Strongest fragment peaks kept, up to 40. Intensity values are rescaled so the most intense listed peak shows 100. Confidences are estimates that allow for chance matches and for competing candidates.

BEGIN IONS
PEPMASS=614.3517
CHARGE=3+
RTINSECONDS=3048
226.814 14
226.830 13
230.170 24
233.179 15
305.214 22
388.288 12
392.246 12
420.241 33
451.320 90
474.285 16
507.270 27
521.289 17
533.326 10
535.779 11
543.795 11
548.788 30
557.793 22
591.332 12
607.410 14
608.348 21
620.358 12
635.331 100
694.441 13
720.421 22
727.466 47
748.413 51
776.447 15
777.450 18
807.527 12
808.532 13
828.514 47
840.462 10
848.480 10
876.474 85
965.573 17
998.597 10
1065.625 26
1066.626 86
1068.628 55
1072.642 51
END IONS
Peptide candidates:
1. (tmtpro)-SENIQHTLYK(tmtpro) (99%)
Formula: C70[13C]14H135N17[15N]4O24
Precursor error: -0.4 ppm
Share of listed intensity explained: 57%
Measured neutral mass: 1840.033 Da
Stretches of unproven order: L8-Y9
Ion assignments:
b3: 635.331
y1: 451.320
b5: 876.474
b4: 748.413
y4: 828.514
y3: 727.466
b7-H2O++: 548.788
b6++: 507.270
whole tag: 305.214
a4: 720.421
b7++: 557.793
precursor-H2O+++: 608.348
y5: 965.573
b2: 521.289
y5-H2O++: 474.285
b1: 392.246
a5: 848.480

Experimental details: Proteolysis was carried out with trypsin. Acquisition instrument: Orbitrap Fusion Lumos.